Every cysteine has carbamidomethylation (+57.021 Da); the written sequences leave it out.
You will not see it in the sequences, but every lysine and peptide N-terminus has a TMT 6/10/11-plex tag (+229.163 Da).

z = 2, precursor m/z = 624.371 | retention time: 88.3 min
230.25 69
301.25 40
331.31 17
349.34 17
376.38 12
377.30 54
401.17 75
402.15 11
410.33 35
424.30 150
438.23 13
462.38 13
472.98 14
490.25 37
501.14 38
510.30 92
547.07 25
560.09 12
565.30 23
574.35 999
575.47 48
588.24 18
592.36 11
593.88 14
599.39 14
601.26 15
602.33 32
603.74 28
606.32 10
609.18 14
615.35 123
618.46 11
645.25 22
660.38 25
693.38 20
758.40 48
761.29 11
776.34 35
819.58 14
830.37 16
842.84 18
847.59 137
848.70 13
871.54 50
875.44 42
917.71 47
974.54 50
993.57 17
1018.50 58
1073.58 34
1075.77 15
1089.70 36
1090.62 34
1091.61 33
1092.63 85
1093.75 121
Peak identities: y6 (660.38); b5 (645.25); b6 +M (776.34); b7 +V (875.44); b8 +V (974.54); b9 +V (1073.58); b2-NH3 (401.17); b6-H2O (758.40); parent-H2O(2+) (615.35); b2-NH3 isotope (402.15)
Proposed peptide: TSGLGMVVVR
Conf.: 0.90
Mods: only the fixed ones
Explained intensity: 15%
Cleavages seen: 6 of 9
Species: Paratrimastix pyriformis
Residues whose order the peaks leave open: T1-L4

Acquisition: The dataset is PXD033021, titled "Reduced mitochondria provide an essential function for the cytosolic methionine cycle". The analysed material came from Paratrimastix pyriformis. Experimental condition: material: cells; tmt channels: differential centrifugation subcellular fractions (LOPIT). The sample was digested using trypsin. Mass spectrometer: Orbitrap Fusion. Fragmentation method: CID. Fragment tolerance: 0.5 m/z.